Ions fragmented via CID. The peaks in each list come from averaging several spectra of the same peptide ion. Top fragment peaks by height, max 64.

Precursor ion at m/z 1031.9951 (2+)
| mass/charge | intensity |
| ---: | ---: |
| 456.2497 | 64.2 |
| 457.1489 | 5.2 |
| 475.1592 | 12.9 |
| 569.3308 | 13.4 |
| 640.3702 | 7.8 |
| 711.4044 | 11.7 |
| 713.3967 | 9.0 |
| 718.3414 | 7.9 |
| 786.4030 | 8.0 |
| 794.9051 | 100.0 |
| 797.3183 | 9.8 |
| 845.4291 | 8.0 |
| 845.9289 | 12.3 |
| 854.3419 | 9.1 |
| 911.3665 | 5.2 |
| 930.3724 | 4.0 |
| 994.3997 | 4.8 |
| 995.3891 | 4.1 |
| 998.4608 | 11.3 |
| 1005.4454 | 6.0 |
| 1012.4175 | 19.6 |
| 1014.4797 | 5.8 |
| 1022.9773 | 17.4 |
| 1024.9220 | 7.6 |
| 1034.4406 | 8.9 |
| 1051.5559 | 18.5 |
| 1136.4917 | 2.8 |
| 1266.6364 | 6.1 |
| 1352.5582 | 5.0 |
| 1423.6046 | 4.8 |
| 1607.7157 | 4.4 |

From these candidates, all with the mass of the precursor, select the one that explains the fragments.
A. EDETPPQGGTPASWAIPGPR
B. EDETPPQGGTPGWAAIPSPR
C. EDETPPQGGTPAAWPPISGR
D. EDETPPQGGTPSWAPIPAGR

B, namely EDETPPQGGTPGWAAIPSPR.

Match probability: 99%
Assignments: {"456.2497": "y4", "457.1489": "b4-H2O", "475.1592": "b4", "569.3308": "y5", "640.3702": "y6", "711.4044": "y7", "786.4030": "y16-NH3^2+", "794.9051": "y16^2+", "797.3183": "b7", "845.4291": "y17^2+", "845.9289": "y17^2+ 13C", "854.3419": "b8", "911.3665": "b9", "994.3997": "b10-H2O", "995.3891": "b10-NH3", "1012.4175": "b10", "1022.9773": "parent-H2O^2+", "1051.5559": "y10", "1266.6364": "y13", "1352.5582": "b13", "1423.6046": "b14", "1607.7157": "b16"}